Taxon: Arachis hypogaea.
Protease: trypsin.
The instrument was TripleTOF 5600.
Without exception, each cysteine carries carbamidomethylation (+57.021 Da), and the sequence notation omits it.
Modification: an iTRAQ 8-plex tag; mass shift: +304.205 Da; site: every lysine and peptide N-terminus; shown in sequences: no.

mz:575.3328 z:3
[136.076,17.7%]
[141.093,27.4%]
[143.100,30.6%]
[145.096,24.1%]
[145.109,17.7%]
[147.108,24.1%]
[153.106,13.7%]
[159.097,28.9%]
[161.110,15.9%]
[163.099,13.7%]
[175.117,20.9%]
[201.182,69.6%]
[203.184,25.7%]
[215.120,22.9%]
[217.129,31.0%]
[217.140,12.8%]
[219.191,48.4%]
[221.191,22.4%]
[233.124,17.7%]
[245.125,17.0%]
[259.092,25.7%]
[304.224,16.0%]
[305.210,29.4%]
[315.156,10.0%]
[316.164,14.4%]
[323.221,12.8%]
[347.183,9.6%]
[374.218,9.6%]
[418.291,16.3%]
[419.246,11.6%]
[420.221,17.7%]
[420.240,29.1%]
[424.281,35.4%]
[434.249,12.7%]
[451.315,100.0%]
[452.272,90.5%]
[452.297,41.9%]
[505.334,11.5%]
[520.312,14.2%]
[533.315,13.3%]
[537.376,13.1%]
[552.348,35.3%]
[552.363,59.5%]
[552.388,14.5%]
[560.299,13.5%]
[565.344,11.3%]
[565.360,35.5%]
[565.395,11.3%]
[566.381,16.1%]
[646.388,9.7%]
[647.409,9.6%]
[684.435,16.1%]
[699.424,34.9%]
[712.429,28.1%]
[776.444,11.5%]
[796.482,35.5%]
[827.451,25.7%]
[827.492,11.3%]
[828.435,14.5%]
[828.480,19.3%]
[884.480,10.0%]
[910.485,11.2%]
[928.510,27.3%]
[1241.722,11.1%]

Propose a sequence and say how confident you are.
FLFDTPFTK
Estimated confidence: 99%

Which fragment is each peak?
{"tag ion": 305.210, "a1": 424.281, "y1": 451.315, "b1": 452.272, "a2": 537.376, "y2": 552.363, "b2": 565.360, "a3": 684.435, "y3": 699.424, "b3": 712.429, "y4": 796.482, "b4": 827.451, "b5-H2O": 910.485, "b5": 928.510}

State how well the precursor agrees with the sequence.
Expected m/z 575.3341; deviation -2.3 ppm.

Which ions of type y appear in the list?
y1, y2, y3 and y4.

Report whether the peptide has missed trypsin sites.
None.